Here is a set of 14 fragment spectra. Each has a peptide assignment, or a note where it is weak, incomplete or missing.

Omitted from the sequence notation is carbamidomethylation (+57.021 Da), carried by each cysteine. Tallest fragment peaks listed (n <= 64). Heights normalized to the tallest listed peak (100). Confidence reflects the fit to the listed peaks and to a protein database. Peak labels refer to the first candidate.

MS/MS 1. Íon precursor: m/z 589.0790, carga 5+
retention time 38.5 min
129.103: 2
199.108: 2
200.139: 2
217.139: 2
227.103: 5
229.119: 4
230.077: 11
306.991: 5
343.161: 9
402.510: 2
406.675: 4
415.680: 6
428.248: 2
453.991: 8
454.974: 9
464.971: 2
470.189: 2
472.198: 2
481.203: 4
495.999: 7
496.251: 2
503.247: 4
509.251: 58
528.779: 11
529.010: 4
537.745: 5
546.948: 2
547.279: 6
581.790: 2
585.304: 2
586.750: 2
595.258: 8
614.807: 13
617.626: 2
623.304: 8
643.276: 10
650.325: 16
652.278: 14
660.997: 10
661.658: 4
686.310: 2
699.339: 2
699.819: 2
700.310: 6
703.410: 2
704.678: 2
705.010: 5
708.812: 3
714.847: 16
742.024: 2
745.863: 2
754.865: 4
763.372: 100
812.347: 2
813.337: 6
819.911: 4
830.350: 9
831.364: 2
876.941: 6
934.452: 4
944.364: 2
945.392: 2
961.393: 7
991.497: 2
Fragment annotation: 528.779 (y9++), 614.807 (y11++ +GD), 650.325 (y12++ +A), 714.847 (y13++ +E), 763.372 (y14++ +P), 509.251 (y14+++), 819.911 (y15++ +L), 546.948 (y15+++), 876.941 (y16++ +N), 934.452 (y17++ +D), 623.304 (y17+++), 660.997 (y18+++ +L), 704.678 (y19+++ +M), 830.350 (b7+), 415.680 (b7++), 961.393 (b8+ +M), 481.203 (b8++), 537.745 (b9++ +L), 595.258 (b10++ +D), 652.278 (b11++ +N), 708.812 (b12++ +L), 129.103 (y1-H2O+), 754.865 (y14-NH3++), 812.347 (b7-H2O+), 813.337 (b7-NH3+), 406.675 (b7-H2O++), 944.364 (b8-NH3+), 472.198 (b8-H2O++), 586.750 (b10-NH3++), 643.276 (b11-H2O++), 699.819 (b12-H2O++), 700.310 (b12-NH3++), 199.108 (int. PE-CO), 200.139 (int. KA), 227.103 (int. PE), 229.119 (int. LD), 230.077 (int. DN), 343.161 (int. LDN), 470.189 (int. PEAGD)
Interpretation: QKADEEEMLDNLPEAGDSRVHNSTQK (high)
Formula: C119H193N37O48S
Calculated mass: 2940.3519 Da
Mass error: +2.3 ppm
Matched intensity: 82%
Protein match: Ubiquitin-conjugating enzyme E2 T (UBE2T, Q9NPD8)
Neutral mass: 2940.359 Da
Order not shown by the fragments: Q1-E7, G16-D17, S18-K26

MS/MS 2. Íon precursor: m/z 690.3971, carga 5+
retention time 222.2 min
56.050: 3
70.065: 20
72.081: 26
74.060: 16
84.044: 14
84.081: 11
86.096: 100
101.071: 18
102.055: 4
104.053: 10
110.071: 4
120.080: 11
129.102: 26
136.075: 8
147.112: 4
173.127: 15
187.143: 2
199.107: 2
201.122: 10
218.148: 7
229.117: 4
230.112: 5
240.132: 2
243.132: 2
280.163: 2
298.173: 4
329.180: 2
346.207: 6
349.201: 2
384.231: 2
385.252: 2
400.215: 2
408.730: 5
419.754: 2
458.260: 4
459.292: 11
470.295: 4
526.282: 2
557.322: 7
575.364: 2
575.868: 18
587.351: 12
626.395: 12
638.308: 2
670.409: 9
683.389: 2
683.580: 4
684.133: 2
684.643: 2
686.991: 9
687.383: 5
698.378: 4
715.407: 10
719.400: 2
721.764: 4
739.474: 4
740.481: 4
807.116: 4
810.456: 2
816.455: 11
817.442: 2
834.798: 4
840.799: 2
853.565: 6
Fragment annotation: 147.112 (y1+ +K), 74.060 (y1++), 218.148 (y2+ +A), 346.207 (y3+ +Q), 459.292 (y4+ +L), 587.351 (y5+ +Q), 715.407 (y6+ +Q), 816.455 (y7+ +T), 408.730 (y7++), 201.122 (b2+ +TV), 458.260 (b4+ +KE), 557.322 (b5+ +V), 670.409 (b6+ +L), 384.231 (b7++ +P), 419.754 (b8++ +A), 129.102 (y1-H2O+), 329.180 (y3-NH3+), 698.378 (y6-NH3+), 400.215 (y7-NH3++), 173.127 (a2+), 686.991 (precursor-NH3^5), 229.117 (int. EV), 230.112 (int. TQ), 243.132 (int. LE), 470.295 (int. KEVL), 70.065 (imm P), 72.081 (imm V), 84.044 (imm E-H2O), 84.081 (imm K-NH3), 86.096 (imm L/I), 101.071 (imm Q), 102.055 (imm E)
Interpretation: TVKEVLPALENNKEQIQKIIETLTQQLQAK (high)
Formula: C152H263N41O49
Calculated mass: 3446.9348 Da
Mass error: +4.1 ppm
Matched intensity: 73%
Protein match: Prefoldin subunit 2 (PFDN2, Q9UHV9)
Neutral mass: 3446.949 Da
Order not shown by the fragments: T1-V2, K3-E4, L9-L23

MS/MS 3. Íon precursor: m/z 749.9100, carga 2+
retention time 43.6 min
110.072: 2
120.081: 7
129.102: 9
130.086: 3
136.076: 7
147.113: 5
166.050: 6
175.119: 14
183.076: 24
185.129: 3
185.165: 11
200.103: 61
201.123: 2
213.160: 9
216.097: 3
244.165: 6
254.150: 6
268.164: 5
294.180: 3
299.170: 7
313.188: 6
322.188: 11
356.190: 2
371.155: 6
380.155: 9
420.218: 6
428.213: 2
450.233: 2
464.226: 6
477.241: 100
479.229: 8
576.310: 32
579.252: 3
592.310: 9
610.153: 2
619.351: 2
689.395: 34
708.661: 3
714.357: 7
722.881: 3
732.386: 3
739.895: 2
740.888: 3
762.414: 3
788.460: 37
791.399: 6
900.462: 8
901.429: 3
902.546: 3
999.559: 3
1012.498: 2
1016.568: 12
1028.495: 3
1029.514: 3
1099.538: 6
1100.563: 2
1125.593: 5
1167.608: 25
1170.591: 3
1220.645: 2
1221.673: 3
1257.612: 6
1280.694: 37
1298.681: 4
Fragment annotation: 175.119 (y1+ +R), 420.218 (y4+ +GST), 477.241 (y5+ +G), 576.310 (y6+ +V), 689.395 (y7+ +L), 788.460 (y8+ +V), 200.103 (a2+), 313.188 (a3+), 185.165 (int. IV-CO), 213.160 (int. IV)
Interpretation: (ac)-GQIQEIVLVGGSTR (high)
Formula: C64H111N19O22
Calculated mass: 1497.8151 Da
Mass error: -6.4 ppm
Matched intensity: 49%
Protein match: Heat shock-related 70 kDa protein 2 (HSPA2, P54652)
Neutral mass: 1497.805 Da
Order not shown by the fragments: G1-I6, G11-T13

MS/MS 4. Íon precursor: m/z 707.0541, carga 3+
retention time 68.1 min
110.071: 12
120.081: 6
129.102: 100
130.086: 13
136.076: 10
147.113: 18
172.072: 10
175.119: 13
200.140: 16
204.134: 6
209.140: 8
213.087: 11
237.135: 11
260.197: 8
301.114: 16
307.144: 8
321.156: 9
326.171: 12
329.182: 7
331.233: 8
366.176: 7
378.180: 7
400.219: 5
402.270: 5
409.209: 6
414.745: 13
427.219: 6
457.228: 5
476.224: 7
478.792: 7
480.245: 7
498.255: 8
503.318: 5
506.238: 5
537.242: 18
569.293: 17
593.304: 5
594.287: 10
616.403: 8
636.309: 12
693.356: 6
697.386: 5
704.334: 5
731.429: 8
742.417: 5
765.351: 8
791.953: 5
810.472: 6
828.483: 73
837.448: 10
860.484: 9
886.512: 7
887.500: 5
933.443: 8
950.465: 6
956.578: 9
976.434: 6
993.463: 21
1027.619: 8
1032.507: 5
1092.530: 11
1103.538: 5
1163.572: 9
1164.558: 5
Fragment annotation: 147.113 (y1+ +K), 260.197 (y2+ +L), 331.233 (y3+ +A), 402.270 (y4+ +A), 503.318 (y5+ +T), 616.403 (y6+ +L), 731.429 (y7+ +D), 828.483 (y8+ +P), 414.745 (y8++), 956.578 (y9+ +K), 478.792 (y9++), 1027.619 (y10+ +A), 742.417 (y14++), 791.953 (y15++ +V), 860.484 (y16++ +H), 172.072 (b1+ +(carb)-Q), 301.114 (b2+ +Q(deam)), 537.242 (b4+ +VH), 636.309 (b5+ +V), 765.351 (b6+ +E), 993.463 (b8+ +LD), 1092.530 (b9+ +V), 1163.572 (b10+ +A), 129.102 (y1-H2O+), 130.086 (y1-NH3+), 810.472 (y8-H2O+), 976.434 (b8-NH3+), 200.140 (int. AK), 209.140 (int. VH-CO), 213.087 (int. PD), 237.135 (int. VH), 326.171 (int. PDL), 366.176 (int. Q(deam)VH), 427.219 (int. PDLT), 457.228 (int. VELD), 498.255 (int. PDLTA), 569.293 (int. PDLTAA), 110.071 (imm H)
Interpretation: (carb)-QQ(deam)VHVELDVAKPDLTAALK (high) / (carb)-Q(deam)QVHVELDVAKPDLTAALK (very low)
Formula: C93H155N25O31
Calculated mass: 2118.1321 Da
Mass error: +4.0 ppm
Matched intensity: 75%
Protein match: Glial fibrillary acidic protein (GFAP, P14136)
Neutral mass: 2118.140 Da
Order not shown by the fragments: L7-D8

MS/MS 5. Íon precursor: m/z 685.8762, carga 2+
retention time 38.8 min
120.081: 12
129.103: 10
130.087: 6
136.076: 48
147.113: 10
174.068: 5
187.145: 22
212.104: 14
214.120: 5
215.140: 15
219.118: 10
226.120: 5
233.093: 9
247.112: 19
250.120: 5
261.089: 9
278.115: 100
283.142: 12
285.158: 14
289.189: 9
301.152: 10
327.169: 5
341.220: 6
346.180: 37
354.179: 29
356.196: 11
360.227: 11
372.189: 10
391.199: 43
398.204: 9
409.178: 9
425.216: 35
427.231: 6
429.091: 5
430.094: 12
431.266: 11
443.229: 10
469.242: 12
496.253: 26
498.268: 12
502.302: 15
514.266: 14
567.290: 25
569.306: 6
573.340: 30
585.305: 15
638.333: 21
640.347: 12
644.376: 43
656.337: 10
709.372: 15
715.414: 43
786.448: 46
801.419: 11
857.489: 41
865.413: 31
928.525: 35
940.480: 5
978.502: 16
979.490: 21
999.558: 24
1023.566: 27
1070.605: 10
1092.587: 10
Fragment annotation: 147.113 (y1+ +K), 289.189 (y3+ +AA), 360.227 (y4+ +A), 431.266 (y5+ +A), 502.302 (y6+ +A), 573.340 (y7+ +A), 644.376 (y8+ +A), 715.414 (y9+ +A), 786.448 (y10+ +A), 585.305 (b4+), 129.103 (y1-H2O+), 130.087 (y1-NH3+), 283.142 (b2-NH3+), 638.333 (b5-H2O+), 709.372 (b6-H2O+), 391.199 (b7-NH3++), 214.120 (int. AAA), 285.158 (int. AAAA)
Interpretation: (carb)-KQERAAAAAAAAAK (high)
Formula: C56H99N21O19
Calculated mass: 1369.7426 Da
Mass error: -3.5 ppm
Matched intensity: 31%
Protein match: Paired mesoderm homeobox protein 2B (PHOX2B, Q99453)
Neutral mass: 1369.738 Da
Order not shown by the fragments: K1-R4

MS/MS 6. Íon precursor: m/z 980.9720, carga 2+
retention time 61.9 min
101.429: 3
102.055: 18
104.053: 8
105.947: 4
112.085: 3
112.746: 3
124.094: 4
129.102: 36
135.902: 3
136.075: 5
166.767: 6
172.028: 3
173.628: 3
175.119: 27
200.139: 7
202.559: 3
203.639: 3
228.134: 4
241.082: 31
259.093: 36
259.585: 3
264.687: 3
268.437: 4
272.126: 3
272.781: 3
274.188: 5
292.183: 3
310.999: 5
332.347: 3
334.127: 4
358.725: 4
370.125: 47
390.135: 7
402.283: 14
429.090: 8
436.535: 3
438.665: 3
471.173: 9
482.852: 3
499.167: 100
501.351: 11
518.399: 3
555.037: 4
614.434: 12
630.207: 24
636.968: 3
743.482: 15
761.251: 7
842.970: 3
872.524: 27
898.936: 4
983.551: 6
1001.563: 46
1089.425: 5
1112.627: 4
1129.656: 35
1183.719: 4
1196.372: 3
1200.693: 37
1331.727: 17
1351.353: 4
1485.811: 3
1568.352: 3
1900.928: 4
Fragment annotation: 175.119 (y1+ +R), 274.188 (y2+ +V), 402.283 (y3+ +K), 501.351 (y4+ +V), 614.434 (y5+ +L), 743.482 (y6+ +E), 872.524 (y7+ +E), 1001.563 (y8+ +E), 1129.656 (y9+ +K), 1200.693 (y10+ +A), 1331.727 (y11+ +M), 241.082 (b2+ +(pyro)-QE), 370.125 (b3+ +E), 499.167 (b4+ +E), 630.207 (b5+ +M), 761.251 (b6+ +M), 1089.425 (b9+ +AKE), 983.551 (y8-H2O+), 1112.627 (y9-NH3+), 471.173 (a4+), 200.139 (int. AK), 259.093 (int. EE), 334.127 (int. MMA), 390.135 (int. EEM), 102.055 (imm E), 104.053 (imm M)
Interpretation: (pyro)-QEEEMMAKEEELVKVR (very high)
Formula: C82H137N21O30S2
Calculated mass: 1959.9282 Da
Mass error: +0.7 ppm
Matched intensity: 76%
Protein match: Myosin-9 (MYH9, P35579)
Neutral mass: 1959.929 Da
Order not shown by the fragments: Q1-E2

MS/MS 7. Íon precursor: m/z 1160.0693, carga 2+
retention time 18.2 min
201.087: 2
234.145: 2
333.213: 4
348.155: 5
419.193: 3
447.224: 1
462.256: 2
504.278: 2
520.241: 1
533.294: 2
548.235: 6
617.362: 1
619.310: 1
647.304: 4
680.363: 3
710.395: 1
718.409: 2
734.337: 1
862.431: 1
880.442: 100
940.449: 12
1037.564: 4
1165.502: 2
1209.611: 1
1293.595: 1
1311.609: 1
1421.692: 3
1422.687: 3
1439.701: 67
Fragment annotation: 1421.692 (b12-NH3+), 1422.687 (b12-NH3+ isotope)
Interpretation: (ac)-NYYKLRTEGDGVYTLNNEK (low)
Neutral mass: 2318.124 Da

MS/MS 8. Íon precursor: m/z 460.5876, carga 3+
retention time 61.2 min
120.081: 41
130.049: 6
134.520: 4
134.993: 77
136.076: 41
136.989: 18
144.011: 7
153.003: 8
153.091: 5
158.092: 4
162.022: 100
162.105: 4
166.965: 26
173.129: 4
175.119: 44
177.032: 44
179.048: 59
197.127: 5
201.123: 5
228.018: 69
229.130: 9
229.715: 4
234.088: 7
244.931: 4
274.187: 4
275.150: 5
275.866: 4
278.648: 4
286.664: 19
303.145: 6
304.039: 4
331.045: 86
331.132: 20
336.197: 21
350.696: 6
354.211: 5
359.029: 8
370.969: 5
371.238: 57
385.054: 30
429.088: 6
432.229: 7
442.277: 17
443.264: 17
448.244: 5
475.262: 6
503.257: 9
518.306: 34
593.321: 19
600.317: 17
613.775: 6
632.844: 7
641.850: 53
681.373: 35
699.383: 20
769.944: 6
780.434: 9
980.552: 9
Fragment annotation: 175.119 (y1+ +R), 274.187 (y2+ +V), 371.238 (y3+ +P), 518.306 (y4+ +F), 681.373 (y5+ +Y), 780.434 (y6+ +V), 980.552 (y8+ +TV), 158.092 (y1-NH3+), 354.211 (y3-NH3+), 120.081 (imm F), 136.076 (imm Y)
Interpretation: (ac)-PPYTVVYFPVR (high)
Formula: C69H98N14O16
Calculated mass: 1378.7285 Da
Mass error: +9.0 ppm
Matched intensity: 24%
Protein match: Glutathione S-transferase P (GSTP1, P09211)
Neutral mass: 1378.741 Da
Order not shown by the fragments: P1-Y3, T4-V5

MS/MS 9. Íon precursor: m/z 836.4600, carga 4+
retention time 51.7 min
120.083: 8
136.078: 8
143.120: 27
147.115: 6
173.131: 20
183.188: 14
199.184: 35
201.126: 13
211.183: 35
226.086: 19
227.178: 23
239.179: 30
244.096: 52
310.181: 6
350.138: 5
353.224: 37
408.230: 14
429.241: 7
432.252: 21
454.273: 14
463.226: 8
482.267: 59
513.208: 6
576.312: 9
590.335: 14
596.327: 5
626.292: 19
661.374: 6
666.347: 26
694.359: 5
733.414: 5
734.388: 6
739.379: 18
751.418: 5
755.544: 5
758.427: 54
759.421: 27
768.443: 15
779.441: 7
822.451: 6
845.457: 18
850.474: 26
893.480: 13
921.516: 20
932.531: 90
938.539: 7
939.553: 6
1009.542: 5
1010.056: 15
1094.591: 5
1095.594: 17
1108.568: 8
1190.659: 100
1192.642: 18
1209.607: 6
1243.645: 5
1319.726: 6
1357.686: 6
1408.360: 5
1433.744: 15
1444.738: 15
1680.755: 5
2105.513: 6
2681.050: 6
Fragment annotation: 147.115 (y1+ +K), 432.252 (y4+ +GLD), 779.441 (y7+ +IAY), 850.474 (y8+ +A), 921.516 (y9+ +A), 1190.659 (y12+ +PTA), 1433.744 (y14+ +NE), 244.096 (b2+ +(carb)-Q(deam)A), 226.086 (b2-H2O+), 136.078 (imm Y)
Interpretation: (carb)-Q(deam)ATKDAGTITGLNVLRIINEPTAAAIAYGLDK (moderate) / (carb)-QATKDAGTITGLN(deam)VLRIINEPTAAAIAYGLDK (very low)
Protein match: Heat shock-related 70 kDa protein 2 (HSPA2, P54652)
Neutral mass: 3341.811 Da

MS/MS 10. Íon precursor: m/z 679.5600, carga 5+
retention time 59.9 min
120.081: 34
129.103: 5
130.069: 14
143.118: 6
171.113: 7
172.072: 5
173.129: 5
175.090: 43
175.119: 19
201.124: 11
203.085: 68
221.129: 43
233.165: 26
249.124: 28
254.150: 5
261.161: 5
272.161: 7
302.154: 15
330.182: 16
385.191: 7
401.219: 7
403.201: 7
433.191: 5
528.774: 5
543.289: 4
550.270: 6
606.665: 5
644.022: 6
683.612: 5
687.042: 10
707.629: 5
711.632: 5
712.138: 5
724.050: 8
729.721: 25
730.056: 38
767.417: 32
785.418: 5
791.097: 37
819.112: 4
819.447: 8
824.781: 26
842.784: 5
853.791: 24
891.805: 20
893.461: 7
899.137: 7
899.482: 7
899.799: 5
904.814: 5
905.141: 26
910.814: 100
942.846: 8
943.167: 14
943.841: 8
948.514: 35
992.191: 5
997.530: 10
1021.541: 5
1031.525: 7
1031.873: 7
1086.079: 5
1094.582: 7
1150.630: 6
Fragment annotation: 175.119 (y1+ +R), 528.774 (y8++), 644.022 (y15+++), 687.042 (y16+++ +E), 729.721 (y17+++ +Q), 1150.630 (y18++ +I), 767.417 (y18+++), 791.097 (y19+++ +A), 824.781 (y20+++ +T), 853.791 (y21+++ +S), 891.805 (y22+++ +N), 910.814 (y23+++ +G), 948.514 (y24+++ +I), 997.530 (y25+++ +F), 203.085 (b2+ +MA), 302.154 (b3+ +V), 403.201 (b4+ +T), 550.270 (b5+ +F), 905.141 (b24+++), 1021.541 (y16-NH3++), 385.191 (b4-H2O+), 175.090 (a2+), 143.118 (int. AV-CO), 171.113 (int. AV), 172.072 (int. GN), 173.129 (int. VT-CO), 201.124 (int. VT), 221.129 (int. TF-CO), 233.165 (int. FI-CO), 249.124 (int. TF), 254.150 (int. AVT-H2O), 261.161 (int. FI), 272.161 (int. AVT), 120.081 (imm F), 730.056 (y17+++ isotope)
Interpretation: MAVTFIGNSTAIQELFKRISEQFTAMFRR picked at isotope +1 (moderate)
Neutral mass: 3392.764 Da (M+1 peak)

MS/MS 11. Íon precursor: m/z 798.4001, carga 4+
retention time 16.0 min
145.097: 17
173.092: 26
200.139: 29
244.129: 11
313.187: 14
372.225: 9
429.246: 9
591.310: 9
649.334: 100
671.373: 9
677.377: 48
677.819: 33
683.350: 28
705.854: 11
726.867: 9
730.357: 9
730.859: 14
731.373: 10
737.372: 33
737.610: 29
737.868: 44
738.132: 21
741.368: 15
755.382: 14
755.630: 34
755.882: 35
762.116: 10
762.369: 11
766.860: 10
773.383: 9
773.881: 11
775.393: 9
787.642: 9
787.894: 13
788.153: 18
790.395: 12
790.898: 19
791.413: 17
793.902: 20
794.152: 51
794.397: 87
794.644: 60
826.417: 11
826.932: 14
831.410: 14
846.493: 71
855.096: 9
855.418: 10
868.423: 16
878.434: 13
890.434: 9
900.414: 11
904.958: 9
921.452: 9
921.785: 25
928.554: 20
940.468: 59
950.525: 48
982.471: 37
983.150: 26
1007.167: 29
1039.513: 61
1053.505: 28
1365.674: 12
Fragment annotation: 683.350 (y6+), 868.423 (y8+ +GQ), 982.471 (y9+ +N), 1053.505 (y10+ +A), 591.310 (y11++ +K), 1365.674 (y13+ +PS), 726.867 (y14++ +S), 855.418 (y17++ +VAS), 878.434 (y27+++), 921.452 (y28+++ +E), 940.468 (y29+++ +G), 983.150 (y30+++ +K), 755.382 (y31++++ +A), 173.092 (b2+ +TA), 244.129 (b3+ +A), 372.225 (b4+ +K), 429.246 (b5+ +G), 705.854 (b15++), 741.368 (b16++ +A), 790.898 (b17++ +V), 826.417 (b18++ +A), 1039.513 (b11-NH3+), 904.958 (b20-NH3++), 145.097 (a2+), 793.902 (precursor-H2O++++), 794.152 (precursor-NH3++++), 313.187 (int. PSK), 755.630 (y31++++ isotope), 755.882 (y31++++ 2nd isotope), 794.397 (precursor-NH3++++ isotope), 794.644 (precursor-NH3++++ 2nd isotope), 921.785 (y28+++ isotope)
Interpretation: TAAKGEAAAERPGEAAVASSPSKANGQENGHVK (very high)
Formula: C131H216N44O49
Calculated mass: 3189.5763 Da
Mass error: -1.6 ppm
Matched intensity: 52%
Protein match: Myristoylated alanine-rich C-kinase substrate (MARCKS, P29966)
Neutral mass: 3189.571 Da
Order not shown by the fragments: T1-A2, A7-A15, P21-S22, G26-Q27, E28-K33

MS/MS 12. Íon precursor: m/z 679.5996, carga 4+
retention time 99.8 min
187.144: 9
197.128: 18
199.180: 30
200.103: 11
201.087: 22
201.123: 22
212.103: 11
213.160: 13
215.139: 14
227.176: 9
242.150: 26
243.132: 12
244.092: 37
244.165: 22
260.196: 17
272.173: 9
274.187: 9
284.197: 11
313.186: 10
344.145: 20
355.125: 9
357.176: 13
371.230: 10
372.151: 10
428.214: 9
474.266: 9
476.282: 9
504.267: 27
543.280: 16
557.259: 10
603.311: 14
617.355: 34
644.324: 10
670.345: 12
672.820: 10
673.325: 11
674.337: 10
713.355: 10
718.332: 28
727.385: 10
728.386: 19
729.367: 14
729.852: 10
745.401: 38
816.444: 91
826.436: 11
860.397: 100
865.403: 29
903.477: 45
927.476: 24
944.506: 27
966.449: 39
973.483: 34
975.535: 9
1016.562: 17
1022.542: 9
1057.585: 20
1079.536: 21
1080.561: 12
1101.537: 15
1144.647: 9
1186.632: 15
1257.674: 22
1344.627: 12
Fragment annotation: 260.196 (y2+ +LK), 504.267 (y4+ +DE), 617.355 (y5+ +I), 745.401 (y6+ +Q), 816.444 (y7+ +A), 944.506 (y8+ +Q), 1057.585 (y9+ +L), 1186.632 (y10+ +E), 1257.674 (y11+ +A), 543.280 (b5+), 644.324 (b6+ +T), 860.397 (b8+ +TD), 973.483 (b9+ +L), 1101.537 (b10+ +Q), 1344.627 (b12+ +DQ), 672.820 (b12++), 729.367 (b13++ +I), 371.230 (y3-H2O+), 727.385 (y6-H2O+), 728.386 (y6-NH3+), 927.476 (y8-NH3+), 200.103 (int. QA), 201.087 (int. AE), 215.139 (int. EL-CO), 242.150 (int. LQ), 243.132 (int. EL), 244.092 (int. QD), 313.186 (int. QIA), 357.176 (int. DLQ), 372.151 (int. QDQ), 428.214 (int. DQIA), 673.325 (b12++ isotope)
Interpretation: KLDGETTDLQDQIAELQAQIDELK picked at isotope +1 (high)
Formula: C115H192N30O45
Calculated mass: 2713.3658 Da
Matched intensity: 60%
Protein match: Myosin-10 (MYH10, P35580)
Neutral mass: 2714.369 Da (M+1 peak)
Order not shown by the fragments: K1-E5, T7-D8, D11-Q12, D21-E22, L23-K24

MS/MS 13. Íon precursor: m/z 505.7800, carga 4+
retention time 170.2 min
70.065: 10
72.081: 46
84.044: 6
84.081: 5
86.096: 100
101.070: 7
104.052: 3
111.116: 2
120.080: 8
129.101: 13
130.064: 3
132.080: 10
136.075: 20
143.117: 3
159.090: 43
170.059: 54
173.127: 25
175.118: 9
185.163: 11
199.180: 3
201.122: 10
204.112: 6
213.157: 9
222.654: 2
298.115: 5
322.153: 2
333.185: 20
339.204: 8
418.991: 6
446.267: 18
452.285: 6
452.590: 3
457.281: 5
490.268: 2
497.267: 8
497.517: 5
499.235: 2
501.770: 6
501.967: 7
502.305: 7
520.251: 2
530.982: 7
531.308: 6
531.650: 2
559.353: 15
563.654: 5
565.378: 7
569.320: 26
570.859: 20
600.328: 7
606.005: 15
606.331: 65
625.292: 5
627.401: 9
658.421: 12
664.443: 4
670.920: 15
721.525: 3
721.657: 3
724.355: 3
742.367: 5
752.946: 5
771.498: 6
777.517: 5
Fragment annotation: 175.118 (y1+ +R), 222.654 (y3++ +LR), 457.281 (y7++), 570.859 (y9++ +KV), 627.401 (y10++ +I), 670.920 (y11++ +S), 501.967 (y12+++ +Y), 530.982 (y13+++ +S), 569.320 (y14+++ +N(deam)), 298.115 (b2-NH3+), 173.127 (int. SI-CO), 185.163 (int. VL-CO), 201.122 (int. SI), 213.157 (int. VL), 72.081 (imm V), 84.044 (imm E-H2O), 84.081 (imm K-NH3), 86.096 (imm L/I), 101.070 (imm Q), 136.075 (imm Y), 159.090 (imm W), 502.305 (y12+++ isotope)
Interpretation: WQN(deam)SYSIKVVLQELRR (high) / WQ(deam)NSYSIKVVLQELRR (very low)
Formula: C91H146N26O26
Calculated mass: 2019.0902 Da
Mass error: +0.4 ppm
Matched intensity: 51%
Neutral mass: 2019.091 Da
Order not shown by the fragments: W1-Q2, K8-V9, V10-E13, L14-R15

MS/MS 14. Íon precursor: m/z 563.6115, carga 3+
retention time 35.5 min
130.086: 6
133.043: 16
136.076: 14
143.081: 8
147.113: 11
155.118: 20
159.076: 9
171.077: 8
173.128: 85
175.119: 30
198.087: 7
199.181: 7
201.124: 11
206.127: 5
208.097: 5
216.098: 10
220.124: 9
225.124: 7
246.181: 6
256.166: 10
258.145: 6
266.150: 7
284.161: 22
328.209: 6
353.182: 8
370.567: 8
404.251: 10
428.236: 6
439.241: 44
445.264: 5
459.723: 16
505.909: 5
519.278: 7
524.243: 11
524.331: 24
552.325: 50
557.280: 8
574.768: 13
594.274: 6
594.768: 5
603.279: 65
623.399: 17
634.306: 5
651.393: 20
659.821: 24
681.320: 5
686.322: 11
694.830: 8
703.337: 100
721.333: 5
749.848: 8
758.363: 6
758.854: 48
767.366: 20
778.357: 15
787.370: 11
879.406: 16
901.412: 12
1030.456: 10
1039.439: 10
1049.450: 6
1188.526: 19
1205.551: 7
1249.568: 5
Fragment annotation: 175.119 (y1+ +R), 445.264 (y3+ +NR), 459.723 (y7++), 524.243 (y8++ +E), 574.768 (y9++ +T), 1205.551 (y10+ +G), 603.279 (y10++), 659.821 (y11++ +I), 767.366 (y13++ +QS), 284.161 (b2+ +(ac)-LQ), 428.236 (y3-NH3+), 557.280 (y4-NH3+), 686.322 (y5-NH3+), 787.370 (y6-NH3+), 901.412 (y7-NH3+), 1030.456 (y8-NH3+), 1188.526 (y10-NH3+), 594.274 (y10-H2O++), 594.768 (y10-NH3++), 694.830 (y12-NH3++), 758.363 (y13-H2O++), 758.854 (y13-NH3++), 266.150 (b2-H2O+), 353.182 (b3-H2O+), 256.166 (a2+), 159.076 (int. GT), 173.128 (int. SI-CO), 198.087 (int. QS-H2O), 201.124 (int. SI), 216.098 (int. QS), 258.145 (int. SIG)
Interpretation: (ac)-LQSIGTENTEENRR (very high)
Formula: C67H113N23O28
Calculated mass: 1687.8125 Da
Mass error: +0.1 ppm
Matched intensity: 51%
Protein match: Fructose-bisphosphate aldolase A (ALDOA, P04075)
Neutral mass: 1687.813 Da
Order not shown by the fragments: N8-E11, N12-R13

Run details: Taxon: Homo sapiens. Protein cleavage by trypsin. Ions fragmented via HCD.